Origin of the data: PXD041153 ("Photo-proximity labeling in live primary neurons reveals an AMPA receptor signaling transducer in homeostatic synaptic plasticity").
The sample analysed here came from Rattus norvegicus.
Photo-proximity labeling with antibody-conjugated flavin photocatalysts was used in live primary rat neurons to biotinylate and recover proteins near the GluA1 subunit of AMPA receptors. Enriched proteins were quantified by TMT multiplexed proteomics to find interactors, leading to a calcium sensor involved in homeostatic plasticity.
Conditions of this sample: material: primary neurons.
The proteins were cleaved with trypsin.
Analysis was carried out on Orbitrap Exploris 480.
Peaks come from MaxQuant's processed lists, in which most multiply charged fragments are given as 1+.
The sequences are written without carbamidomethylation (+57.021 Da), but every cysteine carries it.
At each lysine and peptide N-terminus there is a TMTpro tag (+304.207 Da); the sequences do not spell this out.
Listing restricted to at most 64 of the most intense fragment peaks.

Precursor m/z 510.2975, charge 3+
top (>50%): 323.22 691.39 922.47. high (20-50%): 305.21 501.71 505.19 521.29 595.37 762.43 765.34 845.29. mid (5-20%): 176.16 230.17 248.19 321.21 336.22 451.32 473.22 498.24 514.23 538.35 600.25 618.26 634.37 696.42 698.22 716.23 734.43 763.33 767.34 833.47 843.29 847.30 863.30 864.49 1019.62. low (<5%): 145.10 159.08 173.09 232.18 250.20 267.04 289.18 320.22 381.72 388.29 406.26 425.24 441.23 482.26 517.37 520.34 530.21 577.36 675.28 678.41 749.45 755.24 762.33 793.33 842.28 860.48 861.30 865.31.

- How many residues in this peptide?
  Length: 10 residues.

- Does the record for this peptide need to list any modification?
  No reportable modification.

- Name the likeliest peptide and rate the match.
  * TDLGAATGSK (0.99)

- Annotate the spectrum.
  y1: 451.32
y2: 538.35
y3: 595.37
y4: 696.42
b1: 406.26
b2: 521.29
b3: 634.37
b4: 691.39
b5: 762.43
b6: 833.47
y2-H2O: 520.34
y3-H2O: 577.36
y3-H2O^2: 289.18
y4-H2O: 678.41
y5-H2O: 749.45
a5: 734.43
whole tag: 305.21

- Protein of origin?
  H/ACA ribonucleoprotein complex subunit 2 (Nhp2, A6HE60), residues 112 to 121; it is shared, with other genes numbering 1.

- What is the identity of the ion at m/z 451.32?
  Ion y1 is the peak at m/z 451.32: the last residue (K), charge 1+.